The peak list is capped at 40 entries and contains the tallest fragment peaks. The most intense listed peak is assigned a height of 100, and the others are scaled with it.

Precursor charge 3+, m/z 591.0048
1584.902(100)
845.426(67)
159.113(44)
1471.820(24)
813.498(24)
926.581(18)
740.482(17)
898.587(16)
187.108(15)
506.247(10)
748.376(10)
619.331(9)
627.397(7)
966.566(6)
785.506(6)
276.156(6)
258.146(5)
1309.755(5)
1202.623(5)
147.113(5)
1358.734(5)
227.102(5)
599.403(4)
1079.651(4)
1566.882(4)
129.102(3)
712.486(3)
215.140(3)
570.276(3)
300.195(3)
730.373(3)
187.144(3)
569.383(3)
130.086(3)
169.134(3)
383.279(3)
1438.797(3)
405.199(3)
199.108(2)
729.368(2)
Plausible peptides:
  SVIIRPFIPELTEEK	confident, 99%
Mods: none
Elemental formula: C82H135N19O24
Theoretical neutral mass: 1769.9927 Da
Mass error: -0.1 ppm
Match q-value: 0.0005
Neutral mass: 1769.993 Da
Specificity: one end was not made by the enzyme
Residues whose order the peaks leave open: S1-V2, P6-F7
Peak labels: 129.102 is y1-H2O; 130.086 is y1-NH3; 147.113 is y1; 159.113 is a2; 187.108 is b2; 187.144 is internal-LT-CO; 199.108 is internal-PE-CO; 215.140 is internal-LT; 227.102 is internal-PE; 258.146 is y2-H2O; 276.156 is y2; 300.195 is b3; 383.279 is internal-IIR; 405.199 is y3; 506.247 is y4; 569.383 is b5; 570.276 is internal-PELTE; 619.331 is y5; 748.376 is y6; 785.506 is a7; 813.498 is b7; 845.426 is y7; 898.587 is a8; 926.581 is b8; 1202.623 is y10; 1358.734 is y11; 1471.820 is y12; 1566.882 is y13-H2O; 1584.902 is y13

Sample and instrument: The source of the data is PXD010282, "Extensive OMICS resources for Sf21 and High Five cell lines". Species in the dataset: Spodoptera frugiperda and Trichoplusia ni. The sample: strain: High Five; material: cells; extract: tryptic peptides, high pH reversed-phase prefractionated; method: MaxQuant Andromeda peak list, HCD FTMS. For digestion, trypsin was used. Multiply charged fragments may be listed at their singly charged m/z, since the data were charge-deconvoluted.